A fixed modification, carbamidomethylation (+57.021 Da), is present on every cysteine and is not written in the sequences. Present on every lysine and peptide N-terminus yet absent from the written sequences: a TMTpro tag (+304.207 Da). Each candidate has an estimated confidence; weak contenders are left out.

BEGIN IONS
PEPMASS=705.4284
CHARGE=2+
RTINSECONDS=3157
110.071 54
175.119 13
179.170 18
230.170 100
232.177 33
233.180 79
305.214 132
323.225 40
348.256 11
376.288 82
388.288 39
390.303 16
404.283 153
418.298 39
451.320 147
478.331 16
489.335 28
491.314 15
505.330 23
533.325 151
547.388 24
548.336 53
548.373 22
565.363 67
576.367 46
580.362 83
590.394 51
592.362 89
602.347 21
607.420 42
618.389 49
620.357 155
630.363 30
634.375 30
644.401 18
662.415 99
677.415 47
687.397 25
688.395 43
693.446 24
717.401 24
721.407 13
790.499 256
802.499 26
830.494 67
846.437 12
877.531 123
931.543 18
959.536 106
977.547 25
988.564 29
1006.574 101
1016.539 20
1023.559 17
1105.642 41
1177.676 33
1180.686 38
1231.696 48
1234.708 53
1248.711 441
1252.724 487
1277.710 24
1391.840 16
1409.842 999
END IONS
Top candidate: VESPLEK, almost certain
PTMs: only the fixed ones; Formula: C51[13C]14H110N10[15N]4O19; Calculated monoisotopic mass: 1408.8423 Da; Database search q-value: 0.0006; Protein: Phospholipid phosphatase related 5 (Plppr5, A0A8I6B5V9); Location: 300-306; Species: Rattus norvegicus; Precursor neutral mass: 1408.842 Da; Order not fixed by the main ion series: none
Assigned peaks: 305.214 is whole tag, 376.288 is a1, 404.283 is b1, 451.320 is y1, 505.330 is a2, 533.325 is b2, 580.362 is y2, 592.362 is a3, 602.347 is b3-H2O, 620.357 is b3, 693.446 is y3, 790.499 is y4, 802.499 is a5, 830.494 is b5, 877.531 is y5, 931.543 is a6, 959.536 is b6, 988.564 is y6-H2O, 1006.574 is y6, 1409.842 is p

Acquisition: This sample is of Rattus norvegicus origin. Sample conditions: material: hippocampus; time: aged (70 weeks old at start); tmt mix: ethanol gavage and water gavage rats; fraction: 24. Protease used: trypsin. The instrument in this experiment was Q Exactive HF.